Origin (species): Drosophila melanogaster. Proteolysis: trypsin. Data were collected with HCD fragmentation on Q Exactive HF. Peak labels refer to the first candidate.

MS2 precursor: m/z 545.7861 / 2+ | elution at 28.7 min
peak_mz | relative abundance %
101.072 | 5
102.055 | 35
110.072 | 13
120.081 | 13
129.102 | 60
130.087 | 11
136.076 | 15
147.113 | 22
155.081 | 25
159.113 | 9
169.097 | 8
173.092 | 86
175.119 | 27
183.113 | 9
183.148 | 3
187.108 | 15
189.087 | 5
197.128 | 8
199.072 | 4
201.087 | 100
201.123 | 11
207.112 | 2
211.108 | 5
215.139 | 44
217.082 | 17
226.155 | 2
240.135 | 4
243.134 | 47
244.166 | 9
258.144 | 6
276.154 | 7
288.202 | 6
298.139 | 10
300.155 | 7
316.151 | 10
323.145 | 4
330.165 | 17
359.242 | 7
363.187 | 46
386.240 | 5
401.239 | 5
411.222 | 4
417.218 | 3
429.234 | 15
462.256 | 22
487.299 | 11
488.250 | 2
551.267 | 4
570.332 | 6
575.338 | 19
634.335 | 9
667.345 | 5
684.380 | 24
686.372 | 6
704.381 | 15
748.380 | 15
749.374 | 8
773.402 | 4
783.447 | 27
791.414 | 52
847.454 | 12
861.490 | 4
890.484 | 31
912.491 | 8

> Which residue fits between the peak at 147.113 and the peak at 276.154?
Spacing 129.041 -> glutamate (E), residue mass 129.043.

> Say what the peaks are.
147.113 = y(1)+, 276.154 = y(2)+, 363.187 = y(3)+, 462.256 = y(4)+, 575.338 = y(5)+, 704.381 = y(6)+, 791.414 = y(7)+, 890.484 = y(8)+, 201.087 = b(2)+, 300.155 = b(3)+, 129.102 = y(1)-H2O+, 130.087 = y(1)-NH3+, 258.144 = y(2)-H2O+, 686.372 = y(6)-H2O+, 773.402 = y(7)-H2O+, 173.092 = a(2)+, 159.113 = internal-VS-CO, 169.097 = internal-VS-H2O, 187.108 = internal-VS, 189.087 = internal-SE-CO, 199.072 = internal-SE-H2O, 215.139 = internal-EI-CO, 217.082 = internal-SE, 243.134 = internal-EI, 298.139 = internal-EVS-H2O, 316.151 = internal-EVS, 330.165 = internal-SEI, 429.234 = internal-VSEI, 102.055 = E immonium

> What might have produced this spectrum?
AEVSEIVSEK
Estimated confidence: very high
Alternative assignments: none

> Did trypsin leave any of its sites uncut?
It has none.

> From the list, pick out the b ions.
b2 and b3.

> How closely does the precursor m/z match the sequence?
Using the theoretical m/z of 545.7850, one obtains an error of +2.1 ppm.